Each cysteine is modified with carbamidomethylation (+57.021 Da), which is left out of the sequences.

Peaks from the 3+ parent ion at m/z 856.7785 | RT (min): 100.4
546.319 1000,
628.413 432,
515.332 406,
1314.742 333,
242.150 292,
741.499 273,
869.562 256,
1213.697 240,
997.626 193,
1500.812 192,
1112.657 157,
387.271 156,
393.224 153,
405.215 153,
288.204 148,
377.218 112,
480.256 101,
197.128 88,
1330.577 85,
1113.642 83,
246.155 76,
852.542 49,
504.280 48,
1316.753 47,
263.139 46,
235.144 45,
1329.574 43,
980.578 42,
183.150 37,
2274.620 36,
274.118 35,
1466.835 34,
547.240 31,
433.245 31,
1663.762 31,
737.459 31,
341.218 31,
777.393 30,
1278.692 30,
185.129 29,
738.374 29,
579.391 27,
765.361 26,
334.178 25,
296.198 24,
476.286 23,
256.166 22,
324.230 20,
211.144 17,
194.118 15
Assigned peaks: 235.144 int(VY-28); 242.150 b3; 263.139 int(VY); 274.118 int(SW); 288.204 y2; 334.178 int(AVY); 341.218 int(IQV); 377.218 a4; 387.271 y3; 405.215 b4; 433.245 int(AVYV); 476.286 a5; 504.280 b5; 515.332 y4; 628.413 y5; 741.499 y6; 777.393 b8-18; 852.542 y7-17; 869.562 y7; 980.578 y8-17; 997.626 y8; 1112.657 y9; 1213.697 y10; 1314.742 y11; 1500.812 y12
Candidate: AAVYVGSFSWWTTDQQLIQVIR
Conf.: almost certain, 99%
Also possible: n/a
Formula: C120H178N30O33 | Precursor error: -1.4 ppm | Matched intensity: 64% | Backbone bonds with an ion: 14 of 21 | Measured neutral mass: 2567.314 Da | Residues the ladder does not order: A1-V3, G6-W10, I21-R22

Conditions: Sample organism: Homo sapiens. Experimental condition: strain: U2OS; treatment: hydroxyurea; time: 2 h; extract: His10-SUMO-2 conjugate purification (denaturing). Digestion enzyme: trypsin. Which fragmentation method? HCD.